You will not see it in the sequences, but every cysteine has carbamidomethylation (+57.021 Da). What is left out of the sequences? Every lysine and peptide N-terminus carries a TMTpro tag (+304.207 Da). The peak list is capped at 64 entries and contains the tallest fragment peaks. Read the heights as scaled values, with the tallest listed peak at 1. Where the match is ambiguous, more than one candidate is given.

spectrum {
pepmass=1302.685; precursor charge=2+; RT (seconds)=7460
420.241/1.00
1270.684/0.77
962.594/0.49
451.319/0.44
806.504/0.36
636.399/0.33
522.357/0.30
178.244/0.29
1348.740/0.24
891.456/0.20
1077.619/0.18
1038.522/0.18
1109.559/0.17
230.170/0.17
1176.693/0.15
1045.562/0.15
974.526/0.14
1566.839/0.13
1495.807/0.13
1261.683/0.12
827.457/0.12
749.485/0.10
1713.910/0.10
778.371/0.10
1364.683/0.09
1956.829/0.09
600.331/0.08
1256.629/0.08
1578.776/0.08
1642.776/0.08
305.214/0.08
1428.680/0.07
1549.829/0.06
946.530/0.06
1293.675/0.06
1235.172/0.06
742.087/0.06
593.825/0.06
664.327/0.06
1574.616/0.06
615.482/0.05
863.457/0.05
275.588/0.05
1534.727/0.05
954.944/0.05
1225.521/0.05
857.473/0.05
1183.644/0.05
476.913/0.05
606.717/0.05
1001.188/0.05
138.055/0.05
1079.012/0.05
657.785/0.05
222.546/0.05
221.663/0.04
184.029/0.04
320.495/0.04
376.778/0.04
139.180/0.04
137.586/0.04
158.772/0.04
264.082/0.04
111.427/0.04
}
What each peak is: y1 (451.32), y2 (522.36), y3 (636.40), y4 (749.49), y5 (806.50), y7 (962.59), y8 (1077.62), y9 (1176.69), y11 (1348.74), y12 (1495.81), y13 (1566.84), y14 (1713.91), b1 (420.24), b3 (664.33), b4 (778.37), b5 (891.46), b6 (1038.52), b7 (1109.56), b8 (1256.63), b10 (1428.68), b12 (1642.78), y13-17 (1549.83), b3-64 (600.33), b5-64 (827.46), b6-64 (974.53), b7-64 (1045.56), b10-64 (1364.68), b12-64 (1578.78), a5 (863.46), precursor-64^2 (1270.68), precursor-18^2 (1293.68), cleaved tag (305.21)
Suggested sequence: DPM[+15.9949]NLFAFGDVDGVGINAK, secure
Monoisotopic mass: 2603.3551 Da
Cleavages seen: 15 of 18
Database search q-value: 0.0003
Protein match: NHL repeat-containing protein 2 (NHLRC2, Q8NBF2)
Protein positions: 455-473
Taxon: Homo sapiens
Observed mass: 2603.355 Da

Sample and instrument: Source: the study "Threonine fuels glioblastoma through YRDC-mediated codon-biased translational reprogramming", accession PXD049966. Sampled organism(s): Homo sapiens. Experimental condition: strain: GSC456; material: glioblastoma stem cells; health: glioblastoma; fraction: 04. The digestion used trypsin. The peptide ions were fragmented by HCD; the mass spectrometer was Orbitrap Fusion Lumos.